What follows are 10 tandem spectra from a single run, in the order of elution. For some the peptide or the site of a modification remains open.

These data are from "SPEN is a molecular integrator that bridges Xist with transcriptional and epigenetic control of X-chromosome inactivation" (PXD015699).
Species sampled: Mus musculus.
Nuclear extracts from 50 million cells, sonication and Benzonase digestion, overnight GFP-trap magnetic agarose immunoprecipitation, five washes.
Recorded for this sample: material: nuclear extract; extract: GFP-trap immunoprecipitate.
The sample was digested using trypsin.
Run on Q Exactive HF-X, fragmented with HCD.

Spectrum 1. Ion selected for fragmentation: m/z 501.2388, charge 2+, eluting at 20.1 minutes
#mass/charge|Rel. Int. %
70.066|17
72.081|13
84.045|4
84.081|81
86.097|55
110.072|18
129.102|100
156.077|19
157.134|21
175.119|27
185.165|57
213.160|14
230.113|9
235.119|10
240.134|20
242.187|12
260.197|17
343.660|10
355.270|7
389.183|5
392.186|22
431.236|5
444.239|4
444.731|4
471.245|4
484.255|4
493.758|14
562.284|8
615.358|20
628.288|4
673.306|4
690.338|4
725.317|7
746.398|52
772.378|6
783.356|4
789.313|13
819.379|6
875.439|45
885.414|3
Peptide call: unassigned

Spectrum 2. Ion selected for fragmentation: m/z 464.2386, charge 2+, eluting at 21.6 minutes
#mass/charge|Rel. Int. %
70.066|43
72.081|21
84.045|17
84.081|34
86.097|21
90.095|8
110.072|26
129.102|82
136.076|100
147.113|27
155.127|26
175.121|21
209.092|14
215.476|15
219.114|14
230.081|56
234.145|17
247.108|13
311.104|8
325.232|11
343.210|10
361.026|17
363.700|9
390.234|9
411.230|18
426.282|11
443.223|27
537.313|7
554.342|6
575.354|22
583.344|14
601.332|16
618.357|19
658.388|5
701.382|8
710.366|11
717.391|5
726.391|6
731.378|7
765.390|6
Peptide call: EPM[Oxidation]QTGIK[Label:13C(6)15N(2)] [moderate]; else EPM[Oxidation]QTGLK[Label:13C(6)15N(2)] [very weak]
Peaks accounted for under the best match: 70.07: imm(P), 84.05: imm(E-H2O), 86.10: imm(L/I), 155.13: y1, 209.09: b2-H2O, 325.23: y3, 426.28: y4, 537.31: y5-NH3, 554.34: y5, 701.38: y6

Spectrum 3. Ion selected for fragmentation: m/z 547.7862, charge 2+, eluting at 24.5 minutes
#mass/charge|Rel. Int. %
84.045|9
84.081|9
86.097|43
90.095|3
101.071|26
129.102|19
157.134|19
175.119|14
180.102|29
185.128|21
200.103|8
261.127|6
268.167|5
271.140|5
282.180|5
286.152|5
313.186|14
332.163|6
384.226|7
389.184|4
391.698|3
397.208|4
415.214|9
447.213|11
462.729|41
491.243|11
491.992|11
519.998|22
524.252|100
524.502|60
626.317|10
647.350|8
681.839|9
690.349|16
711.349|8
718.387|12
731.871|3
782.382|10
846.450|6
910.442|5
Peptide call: LAQALHEM[Oxidation]R[Label:13C(6)15N(4)] [very strong]
Residues whose order the peaks leave open: L5-E7
Peaks accounted for: 84.05: imm(E-H2O), 86.10: imm(L/I), 101.07: imm(Q), 157.13: a2, 185.13: b2, 271.14: internal-AQA, 313.19: b3, 332.16: y2, 384.23: b4, 391.70: y6^2, 397.21: y3-CH4SO, 447.21: b8-NH3^2, 491.24: y8^2, 647.35: y5-CH4SO, 711.35: y5, 718.39: y6-CH4SO, 782.38: y6, 846.45: y7-CH4SO, 910.44: b8

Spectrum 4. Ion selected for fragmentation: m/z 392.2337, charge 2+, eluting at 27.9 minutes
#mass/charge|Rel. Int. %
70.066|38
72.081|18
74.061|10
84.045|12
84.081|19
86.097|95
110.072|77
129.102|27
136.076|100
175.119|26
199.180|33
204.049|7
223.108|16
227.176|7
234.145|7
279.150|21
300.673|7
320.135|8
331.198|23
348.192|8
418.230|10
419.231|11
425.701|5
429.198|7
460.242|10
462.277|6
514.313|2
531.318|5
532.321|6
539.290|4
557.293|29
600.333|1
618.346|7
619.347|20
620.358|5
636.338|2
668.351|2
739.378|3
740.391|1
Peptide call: no peptide assigned

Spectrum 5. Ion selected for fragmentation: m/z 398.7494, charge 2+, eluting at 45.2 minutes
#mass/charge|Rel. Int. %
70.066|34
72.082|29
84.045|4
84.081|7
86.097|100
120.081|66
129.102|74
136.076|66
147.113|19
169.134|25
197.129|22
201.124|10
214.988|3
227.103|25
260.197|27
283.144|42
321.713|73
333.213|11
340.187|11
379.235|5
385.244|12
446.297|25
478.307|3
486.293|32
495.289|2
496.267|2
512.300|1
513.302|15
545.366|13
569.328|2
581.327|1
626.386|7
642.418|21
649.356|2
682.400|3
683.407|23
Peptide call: LGLQSLR[Label:13C(6)15N(4)] [strong]
Residues whose order the peaks leave open: S5-R7
Peaks accounted for: 84.05: imm(Q-NH3), 86.10: imm(L/I), 385.24: y3, 495.29: y4-H2O, 496.27: y4-NH3, 513.30: y4, 626.39: y5, 683.41: y6

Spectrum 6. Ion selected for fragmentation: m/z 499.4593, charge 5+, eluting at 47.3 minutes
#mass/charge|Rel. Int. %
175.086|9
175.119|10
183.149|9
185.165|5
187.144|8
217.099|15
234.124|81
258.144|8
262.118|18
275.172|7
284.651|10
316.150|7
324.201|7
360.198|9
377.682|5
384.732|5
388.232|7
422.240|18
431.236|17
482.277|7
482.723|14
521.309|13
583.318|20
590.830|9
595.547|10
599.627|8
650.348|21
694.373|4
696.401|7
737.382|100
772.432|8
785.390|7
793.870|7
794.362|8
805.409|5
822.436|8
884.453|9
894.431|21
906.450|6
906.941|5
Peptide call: ITLRPDPLPERSTFDADHAGQR as its M+1 isotope [strong]
Residues whose order the peaks leave open: I1-D6, P7-L8, P9-D15, A16-D17, G20-Q21
Peaks accounted for: 175.12: y1, 187.14: a2, 284.65: y5^2, 360.20: y3, 377.68: y7^2, 431.24: y4, 599.63: y16^3, 696.40: b6, 793.87: y14^2

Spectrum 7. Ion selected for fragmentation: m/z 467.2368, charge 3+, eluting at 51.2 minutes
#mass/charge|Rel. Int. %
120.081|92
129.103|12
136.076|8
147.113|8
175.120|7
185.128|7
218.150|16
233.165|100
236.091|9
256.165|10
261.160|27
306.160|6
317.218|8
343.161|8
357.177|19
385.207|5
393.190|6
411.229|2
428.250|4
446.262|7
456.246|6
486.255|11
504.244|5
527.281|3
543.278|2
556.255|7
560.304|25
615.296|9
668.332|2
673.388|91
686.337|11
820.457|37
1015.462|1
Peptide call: AALEDTLAETEAR[Label:13C(6)15N(4)] [strong]
Residues whose order the peaks leave open: A1-L3, D5-L7, T10-A12
Peaks accounted for: 185.13: y1, 256.17: b3, 385.21: b4, 486.26: y4, 615.30: y5, 668.33: y6-H2O, 686.34: y6

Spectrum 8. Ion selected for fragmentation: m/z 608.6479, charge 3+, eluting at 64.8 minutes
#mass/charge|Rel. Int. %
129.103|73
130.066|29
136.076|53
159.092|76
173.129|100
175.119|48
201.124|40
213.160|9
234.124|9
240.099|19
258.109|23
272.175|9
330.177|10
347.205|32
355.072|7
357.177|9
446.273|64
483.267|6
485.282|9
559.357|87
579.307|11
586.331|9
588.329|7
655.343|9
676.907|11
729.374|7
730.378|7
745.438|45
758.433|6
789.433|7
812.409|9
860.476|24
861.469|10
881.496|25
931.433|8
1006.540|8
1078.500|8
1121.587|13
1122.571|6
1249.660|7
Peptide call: SLMNQKDNFWLVTAR as its M+1 isotope [very strong]
Residues whose order the peaks leave open: M3-D7, T13-A14
Peaks accounted for: 159.09: imm(W), 173.13: a2, 175.12: y1, 201.12: b2, 213.16: internal-LV, 330.18: y3-NH3, 347.21: y3, 446.27: y4, 559.36: y5, 579.31: y14^3, 745.44: y6, 931.43: b8, 1006.54: y8, 1078.50: b9

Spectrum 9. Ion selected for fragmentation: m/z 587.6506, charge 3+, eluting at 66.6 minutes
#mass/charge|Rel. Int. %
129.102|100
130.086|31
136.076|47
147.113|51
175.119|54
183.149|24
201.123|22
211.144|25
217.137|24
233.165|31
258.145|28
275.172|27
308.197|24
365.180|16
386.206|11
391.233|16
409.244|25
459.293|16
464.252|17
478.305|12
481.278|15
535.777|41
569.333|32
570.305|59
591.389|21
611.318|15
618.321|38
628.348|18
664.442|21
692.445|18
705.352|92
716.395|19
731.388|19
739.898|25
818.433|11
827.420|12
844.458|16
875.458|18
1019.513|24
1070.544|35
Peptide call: NGPLVFIGSGLSSQQQK as its M+1 isotope [very strong]
Residues whose order the peaks leave open: N1-V5, G8-S9, S13-Q15
Peaks accounted for: 129.10: y1-H2O, 130.09: y1-NH3, 147.11: y1, 258.15: y2-NH3, 275.17: y2, 365.18: b4-NH3, 386.21: y3-NH3, 464.25: b5-NH3, 481.28: b5, 611.32: b6-NH3, 618.32: y5, 628.35: b6, 705.35: y6, 818.43: y7, 875.46: y8, 1019.51: y10

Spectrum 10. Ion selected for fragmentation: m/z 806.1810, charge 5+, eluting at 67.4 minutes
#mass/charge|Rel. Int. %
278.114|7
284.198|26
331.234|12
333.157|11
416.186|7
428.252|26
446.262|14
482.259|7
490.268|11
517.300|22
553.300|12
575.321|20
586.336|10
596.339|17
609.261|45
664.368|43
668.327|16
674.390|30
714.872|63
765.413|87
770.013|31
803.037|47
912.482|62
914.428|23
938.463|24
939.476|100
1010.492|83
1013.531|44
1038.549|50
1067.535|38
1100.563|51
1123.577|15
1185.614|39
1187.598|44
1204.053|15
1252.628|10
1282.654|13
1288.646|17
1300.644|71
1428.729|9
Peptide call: HLENDPSFQAHDTSGQKN[Deamidated]GSGVVFGQTSSTFTFADLAK [moderate]; else HLENDPSFQAHDTSGQ[Deamidated]KNGSGVVFGQTSSTFTFADLAK [very weak]
Peaks accounted for under the best match: 331.23: y3, 333.16: internal-FGQ, 428.25: y4-H2O, 446.26: y4, 517.30: y5, 609.26: b5, 664.37: y6, 765.41: y7, 770.01: b22^3, 803.04: b23^3, 912.48: y8, 1013.53: y9, 1100.56: y10, 1187.60: y11, 1204.05: b23^2, 1288.65: y12